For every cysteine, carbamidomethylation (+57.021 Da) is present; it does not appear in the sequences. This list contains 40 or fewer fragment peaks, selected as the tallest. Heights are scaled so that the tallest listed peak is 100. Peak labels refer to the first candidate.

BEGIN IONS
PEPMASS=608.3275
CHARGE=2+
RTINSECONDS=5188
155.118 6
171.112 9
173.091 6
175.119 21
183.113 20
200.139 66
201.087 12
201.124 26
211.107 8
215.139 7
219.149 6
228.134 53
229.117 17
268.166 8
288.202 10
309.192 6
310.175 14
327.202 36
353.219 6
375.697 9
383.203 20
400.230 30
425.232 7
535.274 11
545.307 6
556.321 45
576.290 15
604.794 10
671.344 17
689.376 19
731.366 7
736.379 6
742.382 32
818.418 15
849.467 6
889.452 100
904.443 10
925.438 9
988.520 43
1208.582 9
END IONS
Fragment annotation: y1 +R (175.12) | y4 +PGA (400.23) | y6 +GV (556.32) | y7 +D (671.34) | y8 +A (742.38) | y9 +F (889.45) | y10 +V (988.52) | b2 +NL (228.13) | b3 +V (327.20) | b5 +FA (545.31) | y4-NH3 (383.20) | b2-NH3 (211.11) | b3-H2O (309.19) | b3-NH3 (310.18) | a2 (200.14)
Suggested sequence: NLVFADGVPGAR [99%]
Elemental formula: C54H86N16O16
Monoisotopic mass: 1214.6408 Da
Matched intensity: 65%
Cleavages seen: 7 of 11
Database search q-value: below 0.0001
Species: Ruegeria pomeroyi
Order taken from the database: N1-L2, G7-V8, P9-A11

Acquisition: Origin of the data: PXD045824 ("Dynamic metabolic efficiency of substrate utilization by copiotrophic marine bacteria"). The study covers Alteromonas macleodii and Ruegeria pomeroyi DSS-3. The enzyme used for digestion was trypsin. Mass spectrometer: Orbitrap Fusion.